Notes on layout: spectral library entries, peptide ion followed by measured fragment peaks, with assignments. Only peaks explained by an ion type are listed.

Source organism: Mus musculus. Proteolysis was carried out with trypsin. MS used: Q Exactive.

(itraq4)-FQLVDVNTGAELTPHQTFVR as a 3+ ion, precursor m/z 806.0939
101.071 8 imm. Q
102.055 7 imm. E
110.071 30 imm. H
120.081 20 imm. F
145.108 34 whole tag
175.119 30 y1
187.108 7 int. VD-CO
197.128 9 int. LT-H2O
198.087 14 int. NT-H2O
201.087 7 int. AE
215.103 8 int. VD
215.139 10 int. LT
216.098 13 int. NT
235.119 28 int. PH
292.178 12 b1
363.178 10 int. PHQ
394.214 20 y6(2+)
420.235 37 b2
442.740 12 y7(2+)
505.326 12 a3
522.299 17 y4
533.320 64 b3
632.391 31 b4
650.363 31 y5
747.417 95 b5
787.422 15 y6
846.484 30 b6
867.451 8 y7-NH3
884.474 100 y7
960.530 14 b7
985.523 30 y8
1098.605 23 y9
1227.648 13 y10
1355.711 11 y12
How sure: very strong, 99%

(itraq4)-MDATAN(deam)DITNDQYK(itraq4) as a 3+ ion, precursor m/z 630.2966
136.076 10 imm. Y
145.108 32 whole tag
215.139 6 int. IT
216.098 6 int. TN
231.061 8 int. N(deam)D
276.149 5 b1
291.214 100 y1
302.098 6 int. AN(deam)D
331.125 10 int. TND
391.177 27 b2
454.278 44 y2
462.214 27 b3
545.250 39 b4-H2O
563.261 22 b4
564.326 8 y3-H2O
565.311 35 y3-NH3
582.338 14 y3
616.288 18 b5-H2O
634.299 19 b5
697.364 16 y4
749.325 12 b6
811.407 15 y5
846.341 7 b7-H2O
864.353 52 b7
895.427 8 y6-NH3
912.455 14 y6
977.443 5 b8
How sure: very strong, 99%

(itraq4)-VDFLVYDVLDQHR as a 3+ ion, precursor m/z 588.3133
110.071 7 imm. H
120.081 13 imm. F
136.076 79 imm. Y
145.108 5 whole tag
158.093 4 y1-NH3
175.119 32 y1
212.109 4 y3-NH3(2+)
235.144 3 int. VY-CO
244.179 4 b1
251.103 5 int. YD-CO
263.139 3 int. VY
266.125 3 int. QH
279.098 21 int. YD
295.152 7 y2-NH3
312.178 10 y2
334.677 8 y5(2+)
359.205 33 b2
378.166 5 int. VYD
422.226 5 y3-H2O
423.210 9 y3-NH3
440.236 54 y3
478.279 19 a3
506.274 94 b3
538.238 5 y4-NH3
555.264 48 y4
591.364 21 a4
619.358 100 b4
651.321 5 y5-NH3
668.348 62 y5
718.427 40 b5
750.388 3 y6-NH3
767.416 36 y6
865.414 4 y7-NH3
882.443 35 y7
996.517 18 b7
1045.507 24 y8
1144.577 3 y9
How sure: very strong, 99%

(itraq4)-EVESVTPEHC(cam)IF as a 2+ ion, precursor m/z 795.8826
110.071 100 imm. H
120.081 9 imm. F
133.043 5 imm. C(cam)
145.108 25 whole tag
166.086 6 y1
246.157 11 a1
274.152 28 b1
346.152 6 int. PEH-H2O
364.162 10 int. PEH
373.220 16 b2
502.263 36 b3
524.192 7 int. PEHC(cam)
571.284 25 b4-H2O
576.788 7 b9(2+)
589.295 35 b4
660.366 6 a5
670.354 28 b5-H2O
688.364 17 b5
771.401 23 b6-H2O
789.412 23 b6
1015.507 13 b8
How sure: very strong, 99%

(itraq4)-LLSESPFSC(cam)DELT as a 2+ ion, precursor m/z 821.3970
102.055 10 y1-H2O
120.081 14 imm. F
133.043 15 imm. C(cam)
145.108 20 whole tag
215.139 18 y2-H2O
217.082 13 int. SE
217.134 14 int. PF-CO
230.060 6 int. SC(cam)-H2O
230.198 9 a1
233.149 11 y2
243.134 6 int. EL
245.077 26 int. DE
245.127 7 int. PF
248.070 20 int. SC(cam)
258.194 30 b1
276.064 27 int. C(cam)D
314.150 9 int. SPF-H2O
332.159 15 int. SPF
363.097 22 int. SC(cam)D
371.277 30 b2
405.106 22 int. C(cam)DE
430.314 6 a3
440.299 19 b3-H2O
458.309 27 b3
492.140 10 int. SC(cam)DE
559.357 9 a4
569.343 20 b4-H2O
587.352 44 b4
607.218 27 int. PFSC(cam)D
646.389 13 a5
656.374 70 b5-H2O
674.384 100 b5
736.263 8 int. PFSC(cam)DE
753.429 8 b6-H2O
771.439 9 b6
890.506 12 a7
918.508 27 b7
987.528 9 b8-H2O
1280.595 8 b10
How sure: very strong, 99%

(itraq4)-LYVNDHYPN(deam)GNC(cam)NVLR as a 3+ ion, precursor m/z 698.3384
110.071 90 imm. H
136.076 42 imm. Y
145.108 22 whole tag
158.092 4 y1-NH3
175.119 24 y1
213.087 3 int. PN(deam)
225.098 7 int. DH-CO
230.198 9 a1
253.093 3 int. DH
258.193 22 b1
288.203 4 y2
384.152 3 int. PN(deam)GN
387.272 4 y3
421.257 25 b2
443.731 14 b6(2+)
484.288 3 y4-NH3
492.331 6 a3
501.315 4 y4
520.326 23 b3
522.748 13 y9(2+)
634.369 18 b4
658.224 5 int. PN(deam)GNC(cam)N
661.345 5 y5
732.370 5 b5-NH3
749.396 100 b5
832.410 54 y7
858.460 6 a6
886.455 7 b6
930.412 9 y8-NH3
947.437 45 y8
1027.470 9 y9-NH3
1044.490 58 y9
How sure: very strong, 98%